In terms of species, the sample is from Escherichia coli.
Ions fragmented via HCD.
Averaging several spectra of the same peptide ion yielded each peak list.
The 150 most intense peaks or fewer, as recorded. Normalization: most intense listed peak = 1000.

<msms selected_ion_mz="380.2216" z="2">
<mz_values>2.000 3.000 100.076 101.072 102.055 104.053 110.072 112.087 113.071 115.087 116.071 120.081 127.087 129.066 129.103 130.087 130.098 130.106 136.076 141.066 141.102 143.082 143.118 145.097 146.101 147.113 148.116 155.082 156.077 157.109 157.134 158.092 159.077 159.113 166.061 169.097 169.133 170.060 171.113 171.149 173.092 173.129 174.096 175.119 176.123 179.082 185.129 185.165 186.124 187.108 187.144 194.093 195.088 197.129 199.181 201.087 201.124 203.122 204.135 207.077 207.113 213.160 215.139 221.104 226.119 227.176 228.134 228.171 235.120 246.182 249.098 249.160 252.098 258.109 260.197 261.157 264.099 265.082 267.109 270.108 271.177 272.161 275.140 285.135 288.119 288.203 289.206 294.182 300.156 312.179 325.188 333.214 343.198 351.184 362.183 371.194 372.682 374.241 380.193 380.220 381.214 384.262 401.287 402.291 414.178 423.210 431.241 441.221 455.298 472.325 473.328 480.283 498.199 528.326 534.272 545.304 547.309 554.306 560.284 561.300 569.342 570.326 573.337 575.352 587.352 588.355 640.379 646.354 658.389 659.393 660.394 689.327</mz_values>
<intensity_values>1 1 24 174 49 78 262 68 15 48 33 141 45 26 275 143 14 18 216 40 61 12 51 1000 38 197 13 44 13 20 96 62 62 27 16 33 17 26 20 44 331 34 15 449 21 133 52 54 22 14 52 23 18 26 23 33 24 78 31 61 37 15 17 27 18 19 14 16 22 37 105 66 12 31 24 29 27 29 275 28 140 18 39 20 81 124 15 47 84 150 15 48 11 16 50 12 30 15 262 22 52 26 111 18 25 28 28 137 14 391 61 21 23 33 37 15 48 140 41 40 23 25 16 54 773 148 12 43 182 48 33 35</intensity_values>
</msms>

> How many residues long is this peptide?
The peptide is 7 residues long.

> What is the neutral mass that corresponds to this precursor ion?
(m/z − 1.00728) × 2 = 758.429 Da.

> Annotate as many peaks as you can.
145.097 a2, 587.352 y5, 175.119 y1, 472.325 y4, 173.092 b2, 658.389 y6, 588.355 y5 isotope, 271.177 y2-NH3, 288.203 y2, 401.287 y3, 157.134 internal AI-CO, 300.156 internal DAI, 288.119 b3, 112.087 imm. R-NH3, 158.092 y1-NH3, 473.328 y4 isotope, 185.129 internal AI, 659.393 y6 isotope, 294.182 y5(2+), 155.082 b2-H2O, 146.101 a2 isotope, 660.394 y6 2nd isotope, 258.109 internal ADA, 270.108 b3-H2O, 384.262 y3-NH3, 570.326 y5-NH3, 199.181 internal IL-CO, 569.342 y5-H2O, 380.220 parent(2+), 176.123 y1 isotope, 157.109 y1-H2O, 227.176 internal IL, 402.291 y3 isotope, 174.096 b2 isotope, 289.206 y2 isotope, 455.298 y4-NH3, 371.194 internal ADAI, 640.379 y6-H2O

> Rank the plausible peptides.
TADAILR
Confidence: secure, 99%

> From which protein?
UPF0053 inner membrane protein YoaE (yoaE, P0AEC0), residues 248 to 254.